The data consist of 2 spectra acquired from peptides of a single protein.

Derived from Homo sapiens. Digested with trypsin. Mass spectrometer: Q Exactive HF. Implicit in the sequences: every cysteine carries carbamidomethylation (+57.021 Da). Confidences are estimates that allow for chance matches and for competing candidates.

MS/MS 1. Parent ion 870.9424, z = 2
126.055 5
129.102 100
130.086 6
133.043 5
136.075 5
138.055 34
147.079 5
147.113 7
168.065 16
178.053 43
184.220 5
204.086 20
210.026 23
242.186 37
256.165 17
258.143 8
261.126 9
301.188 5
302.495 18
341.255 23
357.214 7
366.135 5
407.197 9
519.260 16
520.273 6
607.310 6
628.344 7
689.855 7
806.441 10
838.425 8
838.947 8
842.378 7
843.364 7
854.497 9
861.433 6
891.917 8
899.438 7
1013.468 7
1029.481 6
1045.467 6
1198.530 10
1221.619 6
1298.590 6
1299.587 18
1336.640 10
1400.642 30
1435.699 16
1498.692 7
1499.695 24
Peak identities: 129.102 is y1-H2O+; 130.086 is y1-NH3+; 147.113 is y1+; 242.186 is b2+; 258.143 is y2-H2O+; 341.255 is b3+; 407.197 is y3+; 520.273 is y4+; 607.310 is y5+; 838.947 is p-CH4SO++; 1198.530 is y10+; 1221.619 is b11+; 1299.587 is y11+; 1400.642 is y12+; 1435.699 is y13-CH4SO+; 1499.695 is y13+
Peptide call: IKVTTSQ[Deamidated]DM[Oxidation]LSIMEK
Reliability: 95%

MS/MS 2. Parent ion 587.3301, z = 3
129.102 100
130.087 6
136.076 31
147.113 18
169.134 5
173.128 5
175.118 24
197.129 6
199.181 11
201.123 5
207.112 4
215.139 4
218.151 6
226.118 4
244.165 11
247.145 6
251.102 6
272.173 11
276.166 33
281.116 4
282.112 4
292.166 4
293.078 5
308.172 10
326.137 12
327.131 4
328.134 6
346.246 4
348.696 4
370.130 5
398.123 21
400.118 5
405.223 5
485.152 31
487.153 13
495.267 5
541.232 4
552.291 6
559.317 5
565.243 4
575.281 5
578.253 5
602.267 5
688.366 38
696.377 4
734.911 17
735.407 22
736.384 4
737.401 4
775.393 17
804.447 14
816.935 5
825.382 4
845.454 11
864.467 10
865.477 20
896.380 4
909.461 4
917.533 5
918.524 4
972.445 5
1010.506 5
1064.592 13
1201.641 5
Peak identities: 129.102 is y1-H2O+; 130.087 is y1-NH3+; 136.076 is imm Y; 147.113 is y1+; 201.123 is y2-NH3+; 218.151 is y2+; 292.166 is b2+; 308.172 is internal VAH; 346.246 is y3+; 348.696 is b6++; 405.223 is internal PVAH; 552.291 is internal PVAHF; 559.317 is b5+; 696.377 is b6+; 734.911 is y13++; 735.407 is y13++ iso1; 804.447 is y7+; 917.533 is y8+; 1064.592 is y9+
Peptide call: KYPVAHFIDQ[Deamidated]TLKAK
Reliability: 95%

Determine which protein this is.
Plasma protease C1 inhibitor (SERPING1, P05155).

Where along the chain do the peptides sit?
KYPVAHFIDQTLKAK (329-343), IKVTTSQDMLSIMEK (401-415).

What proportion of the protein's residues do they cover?
The covered part amounts to 30 of 500 residues (6%).